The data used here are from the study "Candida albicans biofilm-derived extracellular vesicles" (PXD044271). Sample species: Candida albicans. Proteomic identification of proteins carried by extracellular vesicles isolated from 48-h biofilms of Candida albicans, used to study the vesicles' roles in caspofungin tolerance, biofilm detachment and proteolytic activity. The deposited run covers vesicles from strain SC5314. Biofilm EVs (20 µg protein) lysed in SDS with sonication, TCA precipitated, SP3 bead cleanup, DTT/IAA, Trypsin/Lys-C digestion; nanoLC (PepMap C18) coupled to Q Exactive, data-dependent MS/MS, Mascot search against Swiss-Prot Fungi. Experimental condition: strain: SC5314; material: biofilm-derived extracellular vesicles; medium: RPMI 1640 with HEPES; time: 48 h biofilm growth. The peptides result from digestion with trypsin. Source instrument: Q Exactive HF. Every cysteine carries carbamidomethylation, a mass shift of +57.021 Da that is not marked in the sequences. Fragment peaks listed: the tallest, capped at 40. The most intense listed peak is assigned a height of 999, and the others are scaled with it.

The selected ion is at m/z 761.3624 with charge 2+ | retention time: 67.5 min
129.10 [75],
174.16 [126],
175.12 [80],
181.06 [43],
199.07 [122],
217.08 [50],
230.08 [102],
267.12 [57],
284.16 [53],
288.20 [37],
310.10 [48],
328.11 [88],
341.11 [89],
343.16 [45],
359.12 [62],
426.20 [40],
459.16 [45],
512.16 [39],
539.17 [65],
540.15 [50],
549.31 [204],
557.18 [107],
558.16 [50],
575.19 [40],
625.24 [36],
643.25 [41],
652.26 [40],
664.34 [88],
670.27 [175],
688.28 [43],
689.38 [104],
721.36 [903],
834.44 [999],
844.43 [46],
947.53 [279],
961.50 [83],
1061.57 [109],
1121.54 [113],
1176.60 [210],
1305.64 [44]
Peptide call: ESEDNILGDNFLR
Estimated probability: 99%
Modified residues: none
Formula: C64H100N18O25
Calculated mass: 1520.7107 Da
Error: -0.3 ppm
Cleavages seen: 10 of 12
Protein match: Secreted aspartic protease 5 (SAP5, P43094)
Position in protein: 376-388
Protein's organism: Candida albicans
Precursor neutral mass: 1520.710 Da
Residues the ladder does not order: E1-S2, N10-F11
Matched peaks: 175.12 y1, 199.07 b2-H2O, 217.08 b2, 230.08 DN internal, 288.20 y2, 328.11 b3-H2O, 341.11 EDN-H2O internal, 343.16 DNI internal, 359.12 EDN internal, 549.31 y4, 557.18 b5-H2O, 558.16 b5-NH3, 575.19 b5, 664.34 y5, 670.27 b6-H2O, 688.28 b6, 721.36 y6, 834.44 y7, 947.53 y8, 1061.57 y9, 1176.60 y10, 1305.64 y11